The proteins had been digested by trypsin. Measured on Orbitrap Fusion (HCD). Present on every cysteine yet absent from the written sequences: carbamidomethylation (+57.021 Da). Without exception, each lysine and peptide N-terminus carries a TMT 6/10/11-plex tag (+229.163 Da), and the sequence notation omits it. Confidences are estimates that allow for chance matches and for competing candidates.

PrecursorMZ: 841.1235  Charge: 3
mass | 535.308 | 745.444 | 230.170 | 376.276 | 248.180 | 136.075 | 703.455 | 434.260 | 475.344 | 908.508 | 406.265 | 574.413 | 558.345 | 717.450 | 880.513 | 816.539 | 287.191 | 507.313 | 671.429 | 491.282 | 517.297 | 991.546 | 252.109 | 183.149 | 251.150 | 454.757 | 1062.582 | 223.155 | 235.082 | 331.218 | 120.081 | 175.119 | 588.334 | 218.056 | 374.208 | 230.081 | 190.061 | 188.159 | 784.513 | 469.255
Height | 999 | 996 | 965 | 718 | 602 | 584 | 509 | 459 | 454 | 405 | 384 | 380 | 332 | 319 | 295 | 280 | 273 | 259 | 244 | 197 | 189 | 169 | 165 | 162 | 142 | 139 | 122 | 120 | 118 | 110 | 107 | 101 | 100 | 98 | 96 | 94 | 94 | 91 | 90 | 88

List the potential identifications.
GFTPLYM(ox)AAQENHLEVVK
Probability: 99%
Also possible: none

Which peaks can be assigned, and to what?
imm F at 120.081, imm Y at 136.075, internal-HL-CO at 223.155, tag ion at 230.170, internal-HL at 251.150, internal-NH at 252.109, b1 at 287.191, internal-PLY at 374.208, y1 at 376.276, a2 at 406.265, b2 at 434.260, y2 at 475.344, a3 at 507.313, b3-H2O at 517.297, b3 at 535.308, y3 at 574.413, y4 at 703.455, a5 at 717.450, b5 at 745.444, y5 at 816.539, a6 at 880.513, b6 at 908.508, b7-CH4SO at 991.546, b8-CH4SO at 1062.582